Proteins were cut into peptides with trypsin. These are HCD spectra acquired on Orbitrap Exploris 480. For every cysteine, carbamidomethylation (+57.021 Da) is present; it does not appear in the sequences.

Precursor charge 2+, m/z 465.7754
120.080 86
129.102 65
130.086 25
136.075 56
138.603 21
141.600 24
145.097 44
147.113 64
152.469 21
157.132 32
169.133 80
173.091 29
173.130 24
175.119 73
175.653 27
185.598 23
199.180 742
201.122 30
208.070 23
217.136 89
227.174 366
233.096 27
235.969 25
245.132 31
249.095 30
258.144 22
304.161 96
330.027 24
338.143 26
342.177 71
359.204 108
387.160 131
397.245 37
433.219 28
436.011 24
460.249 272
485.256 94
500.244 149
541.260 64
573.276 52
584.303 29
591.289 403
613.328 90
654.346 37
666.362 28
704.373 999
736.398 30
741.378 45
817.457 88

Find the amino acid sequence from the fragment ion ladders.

The neutral mass of the precursor (m/z 465.7754, 2+) is 929.536 Da.

With water plus a proton (19.018) as the starting point, the y ladder from the C-terminus reads:
y1 175.119: +156.101 = R
y3 359.204: +184.085 = possibly P + S (order not shown)
y4 460.249: +101.045 = T
y5 591.289: +131.040 = M
y6 704.373: +113.084 = L/I
y7 817.457: +113.084 = L/I
Step from the last y ion to MH+: 113.09 = L/I

Together the steps give LLLMT[184.085 Da]R, with each open stretch written as its mass. L = Leu or Ile.

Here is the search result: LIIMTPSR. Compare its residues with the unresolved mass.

184.085 Da is PS, whose residues add up to 184.085.
Whole peptide: calculated 929.537 Da, measured 929.536.

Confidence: almost certain, 99%
Assigned peaks:
y1 175.119
y3 359.204
y4 460.249
y5 591.289
y6 704.373
y7 817.457
b2 227.174
y3-17 342.177
y5-18 573.276
a2 199.180
int IM-28 217.136
int MT 233.096
int IM 245.132